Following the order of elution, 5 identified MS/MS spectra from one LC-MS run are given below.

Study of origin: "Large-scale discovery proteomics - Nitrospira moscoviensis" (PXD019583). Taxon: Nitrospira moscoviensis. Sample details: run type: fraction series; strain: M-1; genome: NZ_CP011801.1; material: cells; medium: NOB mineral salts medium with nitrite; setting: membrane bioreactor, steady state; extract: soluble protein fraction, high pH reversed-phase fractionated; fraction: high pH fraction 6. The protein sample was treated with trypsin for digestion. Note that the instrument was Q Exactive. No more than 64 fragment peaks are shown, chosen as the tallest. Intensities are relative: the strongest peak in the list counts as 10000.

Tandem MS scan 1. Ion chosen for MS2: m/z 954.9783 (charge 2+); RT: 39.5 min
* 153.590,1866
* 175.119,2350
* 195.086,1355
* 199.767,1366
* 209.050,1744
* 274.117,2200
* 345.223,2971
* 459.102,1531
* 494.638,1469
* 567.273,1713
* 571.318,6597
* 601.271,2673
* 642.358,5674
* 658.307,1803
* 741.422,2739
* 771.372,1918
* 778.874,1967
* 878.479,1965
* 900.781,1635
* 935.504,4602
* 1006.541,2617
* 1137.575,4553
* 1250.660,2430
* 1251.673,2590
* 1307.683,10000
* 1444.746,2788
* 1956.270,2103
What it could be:
* FSGATHGLMAGHVAPEAVR via the M+1 peak | confident
Intensity explained: 78%
From protein: Dihydroxy-acid dehydratase (ilvD, A0A0K2GGT9)
Residues: 472-490
Measured neutral mass: 1907.942 Da (M+1 peak)
What each peak is:
* 153.590,1866 [none]
* 175.119,2350 [y1]
* 195.086,1355 [int. HG]
* 199.767,1366 [none]
* 209.050,1744 [none]
* 274.117,2200 [b3-H2O]
* 345.223,2971 [y3]
* 459.102,1531 [none]
* 494.638,1469 [none]
* 567.273,1713 [none]
* 571.318,6597 [y5]
* 601.271,2673 [b6]
* 642.358,5674 [y6]
* 658.307,1803 [none]
* 741.422,2739 [y7]
* 771.372,1918 [b8]
* 778.874,1967 [none]
* 878.479,1965 [y8]
* 900.781,1635 [none]
* 935.504,4602 [y9]
* 1006.541,2617 [y10]
* 1137.575,4553 [y11]
* 1250.660,2430 [y12]
* 1251.673,2590 [y12+i]
* 1307.683,10000 [y13]
* 1444.746,2788 [y14]
* 1956.270,2103 [none]

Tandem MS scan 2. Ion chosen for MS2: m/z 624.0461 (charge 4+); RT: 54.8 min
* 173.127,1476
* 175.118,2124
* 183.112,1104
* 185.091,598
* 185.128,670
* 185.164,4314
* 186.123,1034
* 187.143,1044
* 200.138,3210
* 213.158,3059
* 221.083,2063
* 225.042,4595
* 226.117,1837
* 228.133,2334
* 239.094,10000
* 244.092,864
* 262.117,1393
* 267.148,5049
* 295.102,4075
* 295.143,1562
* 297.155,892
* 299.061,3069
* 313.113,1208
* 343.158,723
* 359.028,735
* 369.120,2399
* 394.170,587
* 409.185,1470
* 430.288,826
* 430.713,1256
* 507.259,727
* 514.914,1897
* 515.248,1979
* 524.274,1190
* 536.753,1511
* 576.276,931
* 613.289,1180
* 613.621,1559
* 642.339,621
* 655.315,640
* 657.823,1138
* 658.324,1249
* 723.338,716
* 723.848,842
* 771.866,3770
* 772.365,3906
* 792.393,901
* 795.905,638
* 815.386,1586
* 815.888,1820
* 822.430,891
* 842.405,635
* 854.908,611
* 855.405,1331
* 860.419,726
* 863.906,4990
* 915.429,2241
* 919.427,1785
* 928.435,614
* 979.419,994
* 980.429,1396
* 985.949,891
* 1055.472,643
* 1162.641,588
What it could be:
* FFNLDQPSPMNKPDEEGDRVR via the M+2 peak | probable
Intensity explained: 39%
From protein: Glutamyl-tRNA reductase (hemA, A0A0K2GC53)
Residues: 417-437
Measured neutral mass: 2492.155 Da (M+2 peak)
What each peak is:
* 173.127,1476 [none]
* 175.118,2124 [y1]
* 183.112,1104 [none]
* 185.091,598 [none]
* 185.128,670 [none]
* 185.164,4314 [none]
* 186.123,1034 [none]
* 187.143,1044 [none]
* 200.138,3210 [none]
* 213.158,3059 [none]
* 221.083,2063 [none]
* 225.042,4595 [none]
* 226.117,1837 [none]
* 228.133,2334 [none]
* 239.094,10000 [none]
* 244.092,864 [none]
* 262.117,1393 [none]
* 267.148,5049 [a2]
* 295.102,4075 [none]
* 295.143,1562 [b2]
* 297.155,892 [none]
* 299.061,3069 [none]
* 313.113,1208 [none]
* 343.158,723 [int. NLD]
* 359.028,735 [none]
* 369.120,2399 [none]
* 394.170,587 [none]
* 409.185,1470 [b3]
* 430.288,826 [y3]
* 430.713,1256 [y7²⁺]
* 507.259,727 [none]
* 514.914,1897 [y13³⁺]
* 515.248,1979 [y13³⁺+i]
* 524.274,1190 [none]
* 536.753,1511 [y9²⁺]
* 576.276,931 [y15³⁺]
* 613.289,1180 [none]
* 613.621,1559 [none]
* 642.339,621 [none]
* 655.315,640 [none]
* 657.823,1138 [y11²⁺]
* 658.324,1249 [y11²⁺+i]
* 723.338,716 [y12²⁺]
* 723.848,842 [none]
* 771.866,3770 [y13²⁺]
* 772.365,3906 [y13²⁺+i]
* 792.393,901 [none]
* 795.905,638 [none]
* 815.386,1586 [y14²⁺]
* 815.888,1820 [y14²⁺+i]
* 822.430,891 [none]
* 842.405,635 [y7-H2O]
* 854.908,611 [y15-H2O²⁺]
* 855.405,1331 [y15-NH3²⁺]
* 860.419,726 [y7]
* 863.906,4990 [y15²⁺]
* 915.429,2241 [none]
* 919.427,1785 [y16-NH3²⁺]
* 928.435,614 [none]
* 979.419,994 [none]
* 980.429,1396 [none]
* 985.949,891 [none]
* 1055.472,643 [y9-NH3]
* 1162.641,588 [none]

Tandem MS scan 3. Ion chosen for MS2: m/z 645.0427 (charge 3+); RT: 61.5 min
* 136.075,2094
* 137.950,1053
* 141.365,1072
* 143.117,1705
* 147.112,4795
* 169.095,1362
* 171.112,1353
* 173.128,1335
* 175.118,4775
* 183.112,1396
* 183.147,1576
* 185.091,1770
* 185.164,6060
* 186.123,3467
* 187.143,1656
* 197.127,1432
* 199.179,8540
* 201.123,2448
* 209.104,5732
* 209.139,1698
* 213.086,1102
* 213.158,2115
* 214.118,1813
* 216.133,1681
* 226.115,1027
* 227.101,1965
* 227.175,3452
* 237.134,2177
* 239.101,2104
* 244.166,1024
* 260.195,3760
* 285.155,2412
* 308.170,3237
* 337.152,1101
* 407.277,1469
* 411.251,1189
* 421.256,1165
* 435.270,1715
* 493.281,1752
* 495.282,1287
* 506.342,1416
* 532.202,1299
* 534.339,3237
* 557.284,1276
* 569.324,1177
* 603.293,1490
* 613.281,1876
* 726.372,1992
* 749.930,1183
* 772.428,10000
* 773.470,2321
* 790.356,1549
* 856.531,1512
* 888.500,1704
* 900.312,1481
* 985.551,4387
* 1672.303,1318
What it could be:
* LIAHVIGKDPDTDLALLK via the M+1 peak | confident
Intensity explained: 35%
From protein: Putative periplasmic serine endoprotease DegP-like (NITMOv2_2058, A0A0K2GC01)
Residues: 123-140
Measured neutral mass: 1932.106 Da (M+1 peak)
What each peak is:
* 136.075,2094 [none]
* 137.950,1053 [none]
* 141.365,1072 [none]
* 143.117,1705 [none]
* 147.112,4795 [y1]
* 169.095,1362 [none]
* 171.112,1353 [none]
* 173.128,1335 [none]
* 175.118,4775 [none]
* 183.112,1396 [none]
* 183.147,1576 [none]
* 185.091,1770 [none]
* 185.164,6060 [none]
* 186.123,3467 [none]
* 187.143,1656 [y3²⁺]
* 197.127,1432 [none]
* 199.179,8540 [a2]
* 201.123,2448 [none]
* 209.104,5732 [none]
* 209.139,1698 [none]
* 213.086,1102 [none]
* 213.158,2115 [none]
* 214.118,1813 [none]
* 216.133,1681 [none]
* 226.115,1027 [none]
* 227.101,1965 [none]
* 227.175,3452 [b2]
* 237.134,2177 [none]
* 239.101,2104 [none]
* 244.166,1024 [none]
* 260.195,3760 [y2]
* 285.155,2412 [none]
* 308.170,3237 [int. AHV]
* 337.152,1101 [none]
* 407.277,1469 [a4]
* 411.251,1189 [none]
* 421.256,1165 [int. IAHV]
* 435.270,1715 [b4]
* 493.281,1752 [y9²⁺]
* 495.282,1287 [none]
* 506.342,1416 [a5]
* 532.202,1299 [none]
* 534.339,3237 [b5]
* 557.284,1276 [none]
* 569.324,1177 [none]
* 603.293,1490 [none]
* 613.281,1876 [int. PDTDLA]
* 726.372,1992 [none]
* 749.930,1183 [none]
* 772.428,10000 [none]
* 773.470,2321 [y7]
* 790.356,1549 [none]
* 856.531,1512 [none]
* 888.500,1704 [y8]
* 900.312,1481 [none]
* 985.551,4387 [y9]
* 1672.303,1318 [none]

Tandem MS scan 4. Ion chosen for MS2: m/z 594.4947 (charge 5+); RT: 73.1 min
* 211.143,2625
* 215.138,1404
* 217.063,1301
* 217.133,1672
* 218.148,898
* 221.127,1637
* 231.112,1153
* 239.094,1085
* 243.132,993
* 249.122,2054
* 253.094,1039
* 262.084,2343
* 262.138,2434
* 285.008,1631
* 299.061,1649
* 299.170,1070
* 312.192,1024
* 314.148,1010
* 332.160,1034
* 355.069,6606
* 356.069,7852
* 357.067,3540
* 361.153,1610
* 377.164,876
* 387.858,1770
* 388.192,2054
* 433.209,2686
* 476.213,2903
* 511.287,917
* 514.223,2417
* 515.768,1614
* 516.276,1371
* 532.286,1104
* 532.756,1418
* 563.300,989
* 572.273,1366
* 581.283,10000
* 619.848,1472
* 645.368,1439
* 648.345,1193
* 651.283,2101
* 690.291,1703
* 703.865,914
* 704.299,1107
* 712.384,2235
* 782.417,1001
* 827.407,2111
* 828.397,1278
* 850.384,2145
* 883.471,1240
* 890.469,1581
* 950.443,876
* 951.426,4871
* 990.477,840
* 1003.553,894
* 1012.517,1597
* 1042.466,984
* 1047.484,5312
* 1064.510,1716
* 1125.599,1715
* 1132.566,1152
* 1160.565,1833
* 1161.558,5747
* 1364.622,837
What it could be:
* AIFTTNPFVRPDDYGIPITAQHHDDK | probable
Intensity explained: 40%
From protein: Putative Nitrite oxidoreductase, alpha subunit (NITMOv2_4538, A0A0K2GJY5)
Residues: 856-881
Measured neutral mass: 2967.437 Da
Specificity: one end was not made by the enzyme
What each peak is:
* 211.143,2625 [none]
* 215.138,1404 [none]
* 217.063,1301 [none]
* 217.133,1672 [none]
* 218.148,898 [none]
* 221.127,1637 [none]
* 231.112,1153 [none]
* 239.094,1085 [none]
* 243.132,993 [none]
* 249.122,2054 [none]
* 253.094,1039 [none]
* 262.084,2343 [none]
* 262.138,2434 [y2]
* 285.008,1631 [none]
* 299.061,1649 [none]
* 299.170,1070 [none]
* 312.192,1024 [int. PIT]
* 314.148,1010 [none]
* 332.160,1034 [none]
* 355.069,6606 [none]
* 356.069,7852 [none]
* 357.067,3540 [none]
* 361.153,1610 [none]
* 377.164,876 [y3]
* 387.858,1770 [y10³⁺]
* 388.192,2054 [y10³⁺+i]
* 433.209,2686 [none]
* 476.213,2903 [y8²⁺]
* 511.287,917 [int. PITAQ]
* 514.223,2417 [y4]
* 515.768,1614 [none]
* 516.276,1371 [b5-H2O]
* 532.286,1104 [none]
* 532.756,1418 [y9²⁺]
* 563.300,989 [none]
* 572.273,1366 [y10-H2O²⁺]
* 581.283,10000 [y10²⁺]
* 619.848,1472 [none]
* 645.368,1439 [none]
* 648.345,1193 [int. PITAQH]
* 651.283,2101 [y5]
* 690.291,1703 [none]
* 703.865,914 [none]
* 704.299,1107 [none]
* 712.384,2235 [none]
* 782.417,1001 [none]
* 827.407,2111 [none]
* 828.397,1278 [none]
* 850.384,2145 [y7]
* 883.471,1240 [none]
* 890.469,1581 [none]
* 950.443,876 [none]
* 951.426,4871 [y8]
* 990.477,840 [none]
* 1003.553,894 [none]
* 1012.517,1597 [none]
* 1042.466,984 [none]
* 1047.484,5312 [y9-NH3]
* 1064.510,1716 [y9]
* 1125.599,1715 [none]
* 1132.566,1152 [none]
* 1160.565,1833 [none]
* 1161.558,5747 [y10]
* 1364.622,837 [none]

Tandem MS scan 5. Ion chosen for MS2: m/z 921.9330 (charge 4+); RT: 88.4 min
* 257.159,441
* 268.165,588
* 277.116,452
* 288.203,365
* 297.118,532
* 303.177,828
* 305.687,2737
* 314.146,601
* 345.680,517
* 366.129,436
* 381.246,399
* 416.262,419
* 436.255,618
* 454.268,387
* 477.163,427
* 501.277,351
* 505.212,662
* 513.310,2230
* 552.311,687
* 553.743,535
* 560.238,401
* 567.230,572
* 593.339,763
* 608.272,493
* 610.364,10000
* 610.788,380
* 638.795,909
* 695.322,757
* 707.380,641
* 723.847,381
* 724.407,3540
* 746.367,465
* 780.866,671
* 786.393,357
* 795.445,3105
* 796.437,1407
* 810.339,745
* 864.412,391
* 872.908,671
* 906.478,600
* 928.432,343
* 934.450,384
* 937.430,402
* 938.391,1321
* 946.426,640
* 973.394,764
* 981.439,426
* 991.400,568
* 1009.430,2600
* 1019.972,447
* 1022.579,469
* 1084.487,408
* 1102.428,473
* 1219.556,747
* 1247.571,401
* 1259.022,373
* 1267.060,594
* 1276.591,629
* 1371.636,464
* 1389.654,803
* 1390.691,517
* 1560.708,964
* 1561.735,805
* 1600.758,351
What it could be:
* EYHHGWQAPLGIGNPSFFESYDEVQANPPIQR via the M+1 peak | confident
Intensity explained: 79%
From protein: Uncharacterized protein (NITMOv2_4145, A0A0K2GIT5)
Residues: 364-395
Measured neutral mass: 3683.703 Da (M+1 peak)
What each peak is:
* 257.159,441 [y4²⁺]
* 268.165,588 [int. PLG]
* 277.116,452 [int. FE]
* 288.203,365 [none]
* 297.118,532 [none]
* 303.177,828 [y2]
* 305.687,2737 [y5²⁺]
* 314.146,601 [int. QAN]
* 345.680,517 [none]
* 366.129,436 [int. SYD]
* 381.246,399 [int. PLGI]
* 416.262,419 [y3]
* 436.255,618 [int. PPIQ]
* 454.268,387 [none]
* 477.163,427 [none]
* 501.277,351 [none]
* 505.212,662 [b8²⁺]
* 513.310,2230 [y4]
* 552.311,687 [int. PLGIGN]
* 553.743,535 [b9²⁺]
* 560.238,401 [none]
* 567.230,572 [b4]
* 593.339,763 [y5-NH3]
* 608.272,493 [int. PSFFE]
* 610.364,10000 [y5]
* 610.788,380 [none]
* 638.795,909 [b11²⁺]
* 695.322,757 [none]
* 707.380,641 [y6-NH3]
* 723.847,381 [b13²⁺]
* 724.407,3540 [y6]
* 746.367,465 [none]
* 780.866,671 [b14²⁺]
* 786.393,357 [none]
* 795.445,3105 [y7]
* 796.437,1407 [none]
* 810.339,745 [b6]
* 864.412,391 [b16-NH3²⁺]
* 872.908,671 [b16²⁺]
* 906.478,600 [y8-NH3]
* 928.432,343 [none]
* 934.450,384 [none]
* 937.430,402 [b17-H2O²⁺]
* 938.391,1321 [b7]
* 946.426,640 [none]
* 973.394,764 [none]
* 981.439,426 [none]
* 991.400,568 [b8-H2O]
* 1009.430,2600 [b8]
* 1019.972,447 [b18²⁺]
* 1022.579,469 [y9]
* 1084.487,408 [b19²⁺]
* 1102.428,473 [none]
* 1219.556,747 [b10]
* 1247.571,401 [none]
* 1259.022,373 [none]
* 1267.060,594 [b22²⁺]
* 1276.591,629 [b11]
* 1371.636,464 [b12-H2O]
* 1389.654,803 [b12]
* 1390.691,517 [none]
* 1560.708,964 [b14]
* 1561.735,805 [none]
* 1600.758,351 [none]